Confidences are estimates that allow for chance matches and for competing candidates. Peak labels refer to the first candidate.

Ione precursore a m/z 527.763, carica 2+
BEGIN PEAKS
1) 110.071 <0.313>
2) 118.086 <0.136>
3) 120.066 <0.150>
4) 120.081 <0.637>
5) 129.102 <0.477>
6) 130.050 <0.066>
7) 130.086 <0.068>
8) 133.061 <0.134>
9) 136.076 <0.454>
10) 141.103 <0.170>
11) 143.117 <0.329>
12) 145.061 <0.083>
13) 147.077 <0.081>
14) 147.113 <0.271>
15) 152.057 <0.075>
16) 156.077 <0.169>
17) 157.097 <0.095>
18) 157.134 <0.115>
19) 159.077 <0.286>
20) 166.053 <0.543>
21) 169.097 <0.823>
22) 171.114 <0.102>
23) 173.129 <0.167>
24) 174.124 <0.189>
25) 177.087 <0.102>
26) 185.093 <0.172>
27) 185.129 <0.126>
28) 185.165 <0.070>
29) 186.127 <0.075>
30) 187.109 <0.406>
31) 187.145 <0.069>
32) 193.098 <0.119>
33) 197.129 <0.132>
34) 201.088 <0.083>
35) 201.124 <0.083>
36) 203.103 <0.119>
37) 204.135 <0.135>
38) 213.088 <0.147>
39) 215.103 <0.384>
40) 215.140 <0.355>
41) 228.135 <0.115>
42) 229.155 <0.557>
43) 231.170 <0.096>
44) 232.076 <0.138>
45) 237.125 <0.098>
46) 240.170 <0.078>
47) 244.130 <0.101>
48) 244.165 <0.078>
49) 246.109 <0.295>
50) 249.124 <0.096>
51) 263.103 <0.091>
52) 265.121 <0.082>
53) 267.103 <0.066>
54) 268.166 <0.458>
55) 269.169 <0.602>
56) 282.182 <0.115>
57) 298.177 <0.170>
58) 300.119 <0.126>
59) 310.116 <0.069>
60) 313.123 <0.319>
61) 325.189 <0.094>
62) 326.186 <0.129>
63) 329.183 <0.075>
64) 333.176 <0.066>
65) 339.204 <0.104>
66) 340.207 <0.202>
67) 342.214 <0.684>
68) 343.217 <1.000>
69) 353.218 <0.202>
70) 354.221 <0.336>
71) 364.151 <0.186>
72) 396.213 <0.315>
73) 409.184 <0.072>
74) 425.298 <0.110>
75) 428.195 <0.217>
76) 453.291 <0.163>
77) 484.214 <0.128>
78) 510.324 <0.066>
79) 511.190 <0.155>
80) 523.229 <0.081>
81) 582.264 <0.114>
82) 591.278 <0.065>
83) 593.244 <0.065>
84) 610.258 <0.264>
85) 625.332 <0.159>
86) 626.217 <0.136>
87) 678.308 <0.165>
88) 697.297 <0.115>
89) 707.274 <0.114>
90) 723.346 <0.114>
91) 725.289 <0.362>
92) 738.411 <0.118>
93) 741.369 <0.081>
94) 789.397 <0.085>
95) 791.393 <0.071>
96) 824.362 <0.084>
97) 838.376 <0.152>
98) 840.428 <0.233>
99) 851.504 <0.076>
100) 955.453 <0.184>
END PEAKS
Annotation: {"y1": 118.086, "y2": 231.170, "y8": 840.428, "y9": 955.453, "b2": 215.103, "b7": 725.289, "b8": 824.362, "b7-H2O": 707.274, "a2": 187.109, "a7": 697.297, "imm H": 110.071}
Peptide candidates:
1. VDSNGDHVLV: favoured, 65%
2. other: outside chance, 35%

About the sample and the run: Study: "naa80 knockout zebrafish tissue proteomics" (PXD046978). The sample was taken from Danio rerio. Experimental condition: material: gut; genotype: wild type. enzyme=trypsin. Note that the data were acquired on Orbitrap Exploris 480 with HCD fragmentation.